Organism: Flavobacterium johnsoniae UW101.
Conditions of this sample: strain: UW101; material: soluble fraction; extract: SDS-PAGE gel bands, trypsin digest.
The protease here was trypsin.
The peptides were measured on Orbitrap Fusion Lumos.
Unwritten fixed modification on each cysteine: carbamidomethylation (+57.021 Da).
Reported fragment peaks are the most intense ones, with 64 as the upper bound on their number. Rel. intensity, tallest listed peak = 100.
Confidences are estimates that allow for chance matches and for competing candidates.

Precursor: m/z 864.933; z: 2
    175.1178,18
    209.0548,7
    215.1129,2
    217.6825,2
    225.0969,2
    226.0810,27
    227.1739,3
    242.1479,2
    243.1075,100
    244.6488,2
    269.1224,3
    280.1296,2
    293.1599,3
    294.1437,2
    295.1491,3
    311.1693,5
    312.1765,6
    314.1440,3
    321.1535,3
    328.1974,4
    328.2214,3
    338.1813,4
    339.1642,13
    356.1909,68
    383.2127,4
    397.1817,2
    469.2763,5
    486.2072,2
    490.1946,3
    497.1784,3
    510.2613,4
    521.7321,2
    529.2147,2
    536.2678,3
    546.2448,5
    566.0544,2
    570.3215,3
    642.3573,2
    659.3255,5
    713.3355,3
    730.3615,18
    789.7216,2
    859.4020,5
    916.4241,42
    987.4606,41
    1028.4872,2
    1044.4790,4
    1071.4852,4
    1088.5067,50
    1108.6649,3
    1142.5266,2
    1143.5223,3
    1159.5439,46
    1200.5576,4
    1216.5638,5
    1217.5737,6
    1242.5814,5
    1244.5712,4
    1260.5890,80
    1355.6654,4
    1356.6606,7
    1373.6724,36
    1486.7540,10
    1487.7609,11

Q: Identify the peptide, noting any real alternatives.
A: NQLLTATAGEAIM[+31.9898]AHR
How sure: 90%

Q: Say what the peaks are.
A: {"y1": 175.1178, "y2": 312.1765, "y3": 383.2127, "y4": 546.2448, "y5": 659.3255, "y6": 730.3615, "y7": 859.4020, "y8": 916.4241, "y9": 987.4606, "y10": 1088.5067, "y11": 1159.5439, "y12": 1260.5890, "y13": 1373.6724, "y14": 1486.7540, "b2": 243.1075, "b3": 356.1909, "b4": 469.2763, "b5": 570.3215, "y2-NH3": 295.1491, "y4-NH3": 529.2147, "y6-NH3": 713.3355, "y10-NH3": 1071.4852, "y11-NH3": 1142.5266, "y12-H2O": 1242.5814, "y13-H2O": 1355.6654, "y13-NH3": 1356.6606, "b2-H2O": 225.0969, "b2-NH3": 226.0810, "b3-H2O": 338.1813, "b3-NH3": 339.1642, "a2": 215.1129, "a3": 328.1974, "int. LL": 227.1739, "int. QL": 242.1479, "int. LLT": 328.2214, "y11-NH3 isotope": 1143.5223, "y14 isotope": 1487.7609}